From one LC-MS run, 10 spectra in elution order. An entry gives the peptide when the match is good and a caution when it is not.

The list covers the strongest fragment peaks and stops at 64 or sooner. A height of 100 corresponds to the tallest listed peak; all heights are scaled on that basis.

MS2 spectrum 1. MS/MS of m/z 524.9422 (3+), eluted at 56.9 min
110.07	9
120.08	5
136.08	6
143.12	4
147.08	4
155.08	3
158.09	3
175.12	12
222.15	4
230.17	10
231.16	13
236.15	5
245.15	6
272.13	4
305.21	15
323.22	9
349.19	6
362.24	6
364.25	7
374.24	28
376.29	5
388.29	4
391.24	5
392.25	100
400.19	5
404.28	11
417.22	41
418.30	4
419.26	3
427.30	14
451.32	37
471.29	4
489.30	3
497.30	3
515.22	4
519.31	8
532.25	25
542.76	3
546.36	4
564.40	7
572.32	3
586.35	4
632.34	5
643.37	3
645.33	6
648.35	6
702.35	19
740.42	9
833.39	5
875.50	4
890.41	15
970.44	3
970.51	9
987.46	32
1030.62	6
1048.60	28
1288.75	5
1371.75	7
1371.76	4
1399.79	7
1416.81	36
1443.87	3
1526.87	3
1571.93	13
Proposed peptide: (tmtpro)-SPPPGMGLN(deam)QNR, probability 99%
Modifications: a TMTpro tag on the N-terminus and deamidation on N9
Formula: C60[13C]7H110N18[15N]2O21S
Mass error: -0.2 ppm
Labelled peaks: 155.08 (internal-PG) | 158.09 (y1-NH3) | 175.12 (y1) | 272.13 (y2-NH3) | 305.21 (cleaved tag) | 349.19 (internal-PPPG) | 364.25 (a1) | 392.25 (b1) | 400.19 (y3-NH3) | 417.22 (y3) | 471.29 (b2-H2O) | 489.30 (b2) | 515.22 (y4-NH3) | 532.25 (y4) | 542.76 (y10^2+) | 586.35 (b3) | 645.33 (y5) | 702.35 (y6) | 740.42 (b5) | 833.39 (y7) | 890.41 (y8) | 970.44 (y9-NH3) | 987.46 (y9)

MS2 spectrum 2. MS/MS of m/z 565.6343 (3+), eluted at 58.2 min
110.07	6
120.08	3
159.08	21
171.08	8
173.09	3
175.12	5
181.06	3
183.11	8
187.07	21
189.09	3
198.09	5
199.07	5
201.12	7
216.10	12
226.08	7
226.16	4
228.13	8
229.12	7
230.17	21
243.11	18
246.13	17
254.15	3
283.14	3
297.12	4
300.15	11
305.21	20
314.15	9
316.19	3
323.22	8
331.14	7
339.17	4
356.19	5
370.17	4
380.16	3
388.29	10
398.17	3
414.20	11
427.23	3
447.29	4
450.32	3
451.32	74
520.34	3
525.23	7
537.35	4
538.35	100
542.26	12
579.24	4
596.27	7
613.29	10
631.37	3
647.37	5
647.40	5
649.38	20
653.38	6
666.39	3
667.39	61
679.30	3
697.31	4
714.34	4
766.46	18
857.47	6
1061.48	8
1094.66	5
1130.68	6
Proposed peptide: DALNQATSQVESK(tmtpro), probability 99%
Modifications: a TMTpro tag on K13
Formula: C64[13C]7H120N18[15N]2O27
Mass error: +0.2 ppm
Labelled peaks: 159.08 (a2) | 171.08 (internal-TS-H2O) | 173.09 (internal-AT) | 187.07 (b2) | 189.09 (internal-TS) | 198.09 (internal-SQ-H2O) | 201.12 (internal-VE-CO) | 216.10 (internal-SQ) | 226.16 (y1^2+) | 228.13 (internal-LN) | 229.12 (internal-VE) | 243.11 (internal-NQ) | 300.15 (b3) | 305.21 (cleaved tag) | 314.15 (internal-NQA) | 356.19 (internal-LNQ) | 414.20 (b4) | 427.23 (internal-ALNQ) | 451.32 (y1) | 520.34 (y2-H2O) | 525.23 (b5-NH3) | 538.35 (y2) | 542.26 (b5) | 596.27 (b6-NH3) | 613.29 (b6) | 649.38 (y3-H2O) | 667.39 (y3) | 697.31 (b7-NH3) | 714.34 (b7) | 766.46 (y4)

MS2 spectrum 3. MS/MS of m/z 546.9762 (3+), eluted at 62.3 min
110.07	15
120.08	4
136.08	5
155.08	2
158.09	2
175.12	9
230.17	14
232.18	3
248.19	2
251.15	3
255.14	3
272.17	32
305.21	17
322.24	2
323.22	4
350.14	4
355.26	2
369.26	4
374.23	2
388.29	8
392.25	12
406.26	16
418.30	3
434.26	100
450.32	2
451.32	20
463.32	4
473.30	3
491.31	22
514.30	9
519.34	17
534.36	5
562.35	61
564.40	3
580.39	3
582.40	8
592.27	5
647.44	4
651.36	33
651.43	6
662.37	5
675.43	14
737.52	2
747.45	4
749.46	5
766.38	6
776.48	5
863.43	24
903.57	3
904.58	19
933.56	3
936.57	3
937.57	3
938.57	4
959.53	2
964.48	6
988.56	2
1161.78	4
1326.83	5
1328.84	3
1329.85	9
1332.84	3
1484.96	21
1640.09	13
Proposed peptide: (tmtpro)-SVAITPDHLEPR, probability 99%
Modifications: a TMTpro tag on the N-terminus
Formula: C66[13C]7H120N18[15N]2O22
Mass error: +0.4 ppm
Labelled peaks: 110.07 (imm(H)) | 158.09 (y1-NH3) | 175.12 (y1) | 251.15 (internal-HL) | 255.14 (y2-NH3) | 272.17 (y2) | 305.21 (cleaved tag) | 350.14 (internal-PDH) | 392.25 (b1) | 463.32 (a2) | 473.30 (b2-H2O) | 491.31 (b2) | 514.30 (y4) | 534.36 (a3) | 562.35 (b3) | 592.27 (internal-PDHLE) | 647.44 (a4) | 651.36 (y5) | 675.43 (b4) | 766.38 (y6) | 776.48 (b5) | 863.43 (y7) | 964.48 (y8) | 988.56 (b7)

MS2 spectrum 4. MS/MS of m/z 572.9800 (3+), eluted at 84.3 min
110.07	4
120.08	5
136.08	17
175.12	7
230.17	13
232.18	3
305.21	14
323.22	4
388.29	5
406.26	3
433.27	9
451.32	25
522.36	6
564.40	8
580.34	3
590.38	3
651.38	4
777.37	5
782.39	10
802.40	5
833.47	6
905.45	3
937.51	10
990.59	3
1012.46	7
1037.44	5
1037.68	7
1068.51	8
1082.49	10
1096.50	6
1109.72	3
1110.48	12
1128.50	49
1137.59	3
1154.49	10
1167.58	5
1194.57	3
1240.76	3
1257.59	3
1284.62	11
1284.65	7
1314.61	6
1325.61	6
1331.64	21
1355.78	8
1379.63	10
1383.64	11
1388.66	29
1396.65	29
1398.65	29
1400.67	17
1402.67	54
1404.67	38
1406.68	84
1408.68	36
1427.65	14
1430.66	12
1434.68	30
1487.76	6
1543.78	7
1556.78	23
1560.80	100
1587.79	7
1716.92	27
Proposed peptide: (tmtpro)-QFAEMYVAK(tmtpro) and a sodium ion in place of a proton (+21.982 Da), position not fixed by the fragments, probability 40% / none of these, probability 60%
Labelled peaks: 120.08 (imm(F)) | 136.08 (imm(Y)) | 305.21 (cleaved tag) | 433.27 (b1) | 451.32 (y1) | 522.36 (y2) | 580.34 (b2) | 651.38 (b3) | 802.40 (b4) | 1068.51 (a6) | 1096.50 (b6) | 1137.59 (y7) | 1284.65 (y8) | 1716.92 (precursor)

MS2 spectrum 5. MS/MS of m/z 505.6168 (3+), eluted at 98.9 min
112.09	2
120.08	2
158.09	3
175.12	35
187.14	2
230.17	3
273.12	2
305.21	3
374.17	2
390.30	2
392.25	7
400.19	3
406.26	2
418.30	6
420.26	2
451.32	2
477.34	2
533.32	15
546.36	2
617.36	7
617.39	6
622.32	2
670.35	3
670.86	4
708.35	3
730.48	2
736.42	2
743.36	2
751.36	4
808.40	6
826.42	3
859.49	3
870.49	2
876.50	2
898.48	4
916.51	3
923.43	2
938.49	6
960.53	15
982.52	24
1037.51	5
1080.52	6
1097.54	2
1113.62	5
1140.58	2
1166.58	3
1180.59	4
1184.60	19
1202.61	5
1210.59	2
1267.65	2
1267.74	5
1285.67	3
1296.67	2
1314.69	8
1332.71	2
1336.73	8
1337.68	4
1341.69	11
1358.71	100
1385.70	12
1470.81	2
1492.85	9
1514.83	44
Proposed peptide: (tmtpro)-IDTIEIITDR, carrying a sodium ion in place of a proton (+21.982 Da) at an undetermined site, probability 40% / none of these, probability 60%
Labelled peaks: 112.09 (imm(R-NH3)) | 158.09 (y1-NH3) | 175.12 (y1) | 273.12 (y2-NH3) | 305.21 (cleaved tag) | 374.17 (y3-NH3) | 390.30 (a1) | 418.30 (b1) | 533.32 (b2) | 617.36 (y5) | 751.36 (y6-NH3) | 870.49 (a5) | 898.48 (b5) | 982.52 (y8) | 1080.52 (y9-NH3) | 1097.54 (y9) | 1514.83 (precursor)

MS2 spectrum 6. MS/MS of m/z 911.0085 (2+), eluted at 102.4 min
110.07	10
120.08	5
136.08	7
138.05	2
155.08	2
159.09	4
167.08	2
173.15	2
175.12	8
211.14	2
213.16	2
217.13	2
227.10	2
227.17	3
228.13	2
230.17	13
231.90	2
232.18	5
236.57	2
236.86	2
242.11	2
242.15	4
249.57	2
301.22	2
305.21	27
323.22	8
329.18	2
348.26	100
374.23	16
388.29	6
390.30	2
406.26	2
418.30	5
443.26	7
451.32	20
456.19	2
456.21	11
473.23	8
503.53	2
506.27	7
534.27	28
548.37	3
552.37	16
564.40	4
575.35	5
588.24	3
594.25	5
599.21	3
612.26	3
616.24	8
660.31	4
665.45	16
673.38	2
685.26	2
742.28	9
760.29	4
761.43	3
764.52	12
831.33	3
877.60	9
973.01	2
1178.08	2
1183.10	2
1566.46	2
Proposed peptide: (tmtpro)-C(triox)C(cam)SGAIIVLTK(tmtpro), probability 90%
Modifications: a TMTpro tag on the N-terminus, trioxidation on C1, carbamidomethylation on C2 and a TMTpro tag on K11
Formula: C65[13C]14H139N15[15N]4O24S2
Mass error: -0.5 ppm
Labelled peaks: 242.15 (internal-GAI) | 305.21 (cleaved tag) | 329.18 (internal-SGAI) | 451.32 (y1) | 456.21 (b1) | 552.37 (y2) | 588.24 (a2) | 616.24 (b2) | 665.45 (y3) | 685.26 (b3-H2O) | 742.28 (b4-H2O) | 760.29 (b4) | 764.52 (y4) | 831.33 (b5) | 877.60 (y5)

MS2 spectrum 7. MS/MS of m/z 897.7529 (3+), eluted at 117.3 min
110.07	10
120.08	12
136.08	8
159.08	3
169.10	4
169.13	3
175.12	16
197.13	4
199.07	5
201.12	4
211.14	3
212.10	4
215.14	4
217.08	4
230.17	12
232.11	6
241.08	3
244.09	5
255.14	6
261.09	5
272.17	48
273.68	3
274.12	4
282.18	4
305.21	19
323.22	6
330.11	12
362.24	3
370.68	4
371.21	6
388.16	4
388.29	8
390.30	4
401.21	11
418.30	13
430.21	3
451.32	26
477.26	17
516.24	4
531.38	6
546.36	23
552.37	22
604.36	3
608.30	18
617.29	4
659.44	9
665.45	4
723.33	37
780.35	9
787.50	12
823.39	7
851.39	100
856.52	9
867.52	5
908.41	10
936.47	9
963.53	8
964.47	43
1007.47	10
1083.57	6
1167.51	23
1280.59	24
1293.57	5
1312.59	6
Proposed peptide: (tmtpro)-GDMDQIMESVLC(cam)VQYTDEPR at M+1, probability 99%
Modifications: a TMTpro tag on the N-terminus and carbamidomethylation on C12
Formula: C106[13C]7H181N27[15N]2O40S3
Labelled peaks: 136.08 (imm(Y)) | 175.12 (y1) | 199.07 (internal-ES-H2O) | 217.08 (internal-ES) | 244.09 (internal-DQ) | 255.14 (y2-NH3) | 261.09 (internal-ME) | 272.17 (y2) | 274.12 (internal-LC(cam)) | 305.21 (cleaved tag) | 362.24 (b1) | 388.16 (internal-C(cam)VQ) | 401.21 (y3) | 477.26 (b2) | 516.24 (y4) | 608.30 (b3) | 617.29 (y5) | 723.33 (b4) | 780.35 (y6) | 823.39 (a5) | 851.39 (b5) | 908.41 (y7) | 936.47 (a6) | 964.47 (b6) | 1007.47 (y8) | 1167.51 (y9) | 1280.59 (y10) | 1293.57 (b9-H2O)

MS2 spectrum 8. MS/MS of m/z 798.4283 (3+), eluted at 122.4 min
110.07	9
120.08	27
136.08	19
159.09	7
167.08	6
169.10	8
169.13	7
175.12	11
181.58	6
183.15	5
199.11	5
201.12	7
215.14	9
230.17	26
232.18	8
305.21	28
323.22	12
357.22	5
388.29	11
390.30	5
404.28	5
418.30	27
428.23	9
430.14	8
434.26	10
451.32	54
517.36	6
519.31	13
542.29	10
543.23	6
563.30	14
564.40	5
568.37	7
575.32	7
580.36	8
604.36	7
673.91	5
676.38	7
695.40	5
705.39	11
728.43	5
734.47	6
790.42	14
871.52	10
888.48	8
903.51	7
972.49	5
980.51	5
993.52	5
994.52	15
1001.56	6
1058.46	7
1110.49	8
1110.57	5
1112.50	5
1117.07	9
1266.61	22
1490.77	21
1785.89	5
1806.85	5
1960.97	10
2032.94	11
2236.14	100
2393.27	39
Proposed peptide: (tmtpro)-EELGGLPEDFLSSLEK(tmtpro) + a sodium ion in place of a proton (+21.982 Da) (site open), probability 90%
Labelled peaks: 120.08 (imm(F)) | 305.21 (cleaved tag) | 434.26 (b1) | 451.32 (y1) | 563.30 (b2) | 580.36 (y2) | 676.38 (b3) | 790.42 (b5) | 903.51 (b6) | 980.51 (y15^2+) | 1266.61 (b9) | 1490.77 (y10) | 2393.27 (precursor)

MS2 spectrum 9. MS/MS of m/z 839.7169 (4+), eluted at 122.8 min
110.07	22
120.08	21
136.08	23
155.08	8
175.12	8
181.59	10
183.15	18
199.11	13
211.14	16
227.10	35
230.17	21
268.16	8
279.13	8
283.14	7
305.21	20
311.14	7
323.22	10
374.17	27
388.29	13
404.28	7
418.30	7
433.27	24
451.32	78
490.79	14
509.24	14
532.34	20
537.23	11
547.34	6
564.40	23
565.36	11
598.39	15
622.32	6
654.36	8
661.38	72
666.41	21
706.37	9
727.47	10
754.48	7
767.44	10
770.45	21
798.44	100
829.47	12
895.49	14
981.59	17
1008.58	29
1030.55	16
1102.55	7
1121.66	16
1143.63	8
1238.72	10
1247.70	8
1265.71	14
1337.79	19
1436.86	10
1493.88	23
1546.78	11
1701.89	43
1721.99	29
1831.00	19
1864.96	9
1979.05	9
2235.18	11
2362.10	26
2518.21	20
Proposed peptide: (tmtpro)-QVEHPLLSGLLYPGLQALDEEYLK(tmtpro) with a sodium ion in place of a proton (+21.982 Da) (unlocalised), probability 90%
Labelled peaks: 110.07 (imm(H)) | 136.08 (imm(Y)) | 155.08 (internal-PG) | 183.15 (internal-PL-CO) | 211.14 (internal-PL) | 268.16 (internal-PGL) | 305.21 (cleaved tag) | 433.27 (b1) | 451.32 (y1) | 532.34 (b2) | 564.40 (y2) | 661.38 (b3) | 727.47 (y3) | 770.45 (a4) | 798.44 (b4) | 895.49 (b5) | 1008.58 (b6) | 1121.66 (b7) | 1247.70 (b9-H2O) | 1265.71 (b9) | 1701.89 (y12) | 1864.96 (y13) | 2235.18 (y17)

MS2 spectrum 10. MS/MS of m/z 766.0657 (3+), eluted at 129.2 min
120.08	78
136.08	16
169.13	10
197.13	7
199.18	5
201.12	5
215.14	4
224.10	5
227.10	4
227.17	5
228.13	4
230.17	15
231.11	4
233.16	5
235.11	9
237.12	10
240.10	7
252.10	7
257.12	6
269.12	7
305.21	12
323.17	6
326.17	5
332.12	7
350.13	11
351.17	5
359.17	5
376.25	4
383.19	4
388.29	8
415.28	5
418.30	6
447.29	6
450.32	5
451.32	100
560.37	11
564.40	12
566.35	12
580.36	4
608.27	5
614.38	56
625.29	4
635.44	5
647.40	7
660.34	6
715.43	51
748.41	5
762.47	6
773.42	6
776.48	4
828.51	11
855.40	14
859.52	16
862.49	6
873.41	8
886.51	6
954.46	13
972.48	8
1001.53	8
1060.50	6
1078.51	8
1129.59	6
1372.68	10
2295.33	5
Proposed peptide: NGPVEGAFTVFSDFLTYK(tmtpro), probability 90%
Modifications: a TMTpro tag on K18
Formula: C102[13C]7H159N21[15N]2O31
Mass error: +0.2 ppm
Labelled peaks: 120.08 (imm(F)) | 136.08 (imm(Y)) | 169.13 (internal-PV-CO) | 197.13 (internal-PV) | 201.12 (internal-TV) | 215.14 (internal-LT) | 235.11 (internal-FS) | 252.10 (b3-NH3) | 269.12 (b3) | 305.21 (cleaved tag) | 326.17 (internal-PVE) | 332.12 (internal-FSD-H2O) | 350.13 (internal-FSD) | 351.17 (b4-NH3) | 383.19 (internal-GPVE) | 451.32 (y1) | 608.27 (b7-NH3) | 614.38 (y2) | 625.29 (b7) | 715.43 (y3) | 828.51 (y4) | 855.40 (b9-H2O) | 873.41 (b9) | 954.46 (b10-H2O) | 972.48 (b10)

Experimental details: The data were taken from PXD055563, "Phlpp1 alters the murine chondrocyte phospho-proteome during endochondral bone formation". The analysed material came from Mus musculus. Sample conditions: material: chondrocytes; extract: total protein (unenriched); fraction: 11. Enzyme used for proteolysis: trypsin. The data come from Orbitrap Fusion Lumos.